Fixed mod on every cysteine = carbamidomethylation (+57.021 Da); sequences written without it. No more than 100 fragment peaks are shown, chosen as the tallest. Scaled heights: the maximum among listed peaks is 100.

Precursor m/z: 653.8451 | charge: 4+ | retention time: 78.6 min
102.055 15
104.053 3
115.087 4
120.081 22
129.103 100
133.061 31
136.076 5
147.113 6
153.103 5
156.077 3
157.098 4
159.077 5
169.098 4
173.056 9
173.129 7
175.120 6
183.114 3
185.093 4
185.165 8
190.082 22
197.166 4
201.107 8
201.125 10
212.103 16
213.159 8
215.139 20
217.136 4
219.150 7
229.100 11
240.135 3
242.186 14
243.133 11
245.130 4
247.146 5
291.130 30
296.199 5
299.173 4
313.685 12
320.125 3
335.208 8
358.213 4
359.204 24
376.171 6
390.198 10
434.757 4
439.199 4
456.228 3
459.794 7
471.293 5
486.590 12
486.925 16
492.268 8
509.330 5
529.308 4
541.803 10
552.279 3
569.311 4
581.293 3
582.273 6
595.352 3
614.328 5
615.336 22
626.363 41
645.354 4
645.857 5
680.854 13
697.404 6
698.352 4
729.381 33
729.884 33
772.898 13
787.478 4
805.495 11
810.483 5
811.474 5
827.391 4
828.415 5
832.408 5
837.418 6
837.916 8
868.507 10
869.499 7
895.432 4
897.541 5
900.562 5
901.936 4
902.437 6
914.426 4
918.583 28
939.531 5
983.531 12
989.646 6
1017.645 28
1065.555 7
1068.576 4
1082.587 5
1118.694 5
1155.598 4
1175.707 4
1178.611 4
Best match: IKPNPFLEESPMFVDGGKPAVPSR (almost certain)
Modified residues: none
Precursor mass error: +1.7 ppm
What each peak is: 626.363 is y6; 729.884 is y14²⁺ iso1; 729.381 is y14²⁺; 359.204 is y3; 615.336 is y12²⁺; 120.081 is imm(F); 486.925 is y14³⁺ iso1; 102.055 is imm(E); 242.186 is b2; 680.854 is y13²⁺; 772.898 is y15²⁺; 983.531 is y10; 313.685 is y6²⁺; 486.590 is y14³⁺; 868.507 is y9; 541.803 is y11²⁺; 837.916 is y16²⁺ iso1; 492.268 is y10²⁺; 1065.555 is y11-NH3; 376.171 is int(PMF); 902.437 is y17²⁺ iso1; 697.404 is b6; 837.418 is y16²⁺; 175.120 is y1; 811.474 is y8; 828.415 is y16-H2O²⁺; 1082.587 is y11; 939.531 is b8; 810.483 is b7; 698.352 is int(PNPFLE); 901.936 is y17²⁺; 569.311 is int(PNPFL); 1155.598 is b10; 434.757 is y9²⁺; 1068.576 is b9; 529.308 is y5; 358.213 is int(PFL); 104.053 is imm(M)

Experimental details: Sample from Marchantia polymorpha. Protease used: trypsin. Instrument = Q Exactive; fragmentation = HCD.